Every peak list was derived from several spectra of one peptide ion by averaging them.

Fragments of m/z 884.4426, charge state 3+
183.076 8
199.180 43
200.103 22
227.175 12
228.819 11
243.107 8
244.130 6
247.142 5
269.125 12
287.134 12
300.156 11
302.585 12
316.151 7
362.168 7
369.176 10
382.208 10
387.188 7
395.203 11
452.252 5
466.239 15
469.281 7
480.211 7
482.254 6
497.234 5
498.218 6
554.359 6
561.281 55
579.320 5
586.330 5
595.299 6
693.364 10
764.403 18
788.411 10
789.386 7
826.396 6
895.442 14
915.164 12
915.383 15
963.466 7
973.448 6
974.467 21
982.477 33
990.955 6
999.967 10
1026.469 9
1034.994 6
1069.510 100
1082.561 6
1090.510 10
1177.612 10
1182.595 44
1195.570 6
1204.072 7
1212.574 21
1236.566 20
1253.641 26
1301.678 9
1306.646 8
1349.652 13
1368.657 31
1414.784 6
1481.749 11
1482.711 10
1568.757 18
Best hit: LIGGQIAPDHGEILF(deam)DGENIPAMSR - 90%
Chemical formula: C116H183N31O38S
Calculated monoisotopic mass: 2650.3061 Da
Share of listed intensity explained: 25%
Cleavages seen: 9 of 24
From protein: Intermembrane phospholipid transport system ATP-binding protein MlaF (mlaF, P63386)
Location: 53-77
Species: Escherichia coli
Fragment matches:
183.076 8 ?
199.180 43 a2
200.103 22 ?
227.175 12 b2
228.819 11 ?
243.107 8 internal GGQ
244.130 6 ?
247.142 5 ?
269.125 12 ?
287.134 12 ?
300.156 11 internal GEI
302.585 12 ?
316.151 7 ?
362.168 7 ?
369.176 10 ?
382.208 10 ?
387.188 7 ?
395.203 11 ?
452.252 5 b5-NH3
466.239 15 ?
469.281 7 b5
480.211 7 ?
482.254 6 ?
497.234 5 ?
498.218 6 ?
554.359 6 ?
561.281 55 y5
579.320 5 ?
586.330 5 ?
595.299 6 ?
693.364 10 ?
764.403 18 ?
788.411 10 y7
789.386 7 ?
826.396 6 ?
895.442 14 ?
915.164 12 ?
915.383 15 ?
963.466 7 ?
973.448 6 ?
974.467 21 y9
982.477 33 ?
990.955 6 y18-H2O++
999.967 10 y18++
1026.469 9 y19-H2O++
1034.994 6 ?
1069.510 100 ?
1082.561 6 ?
1090.510 10 ?
1177.612 10 ?
1182.595 44 ?
1195.570 6 b23++
1204.072 7 y23-H2O++
1212.574 21 ?
1236.566 20 ?
1253.641 26 ?
1301.678 9 b13
1306.646 8 ?
1349.652 13 ?
1368.657 31 ?
1414.784 6 b14
1481.749 11 ?
1482.711 10 ?
1568.757 18 ?

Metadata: Source species: Escherichia coli. MS/MS fragmentation: HCD.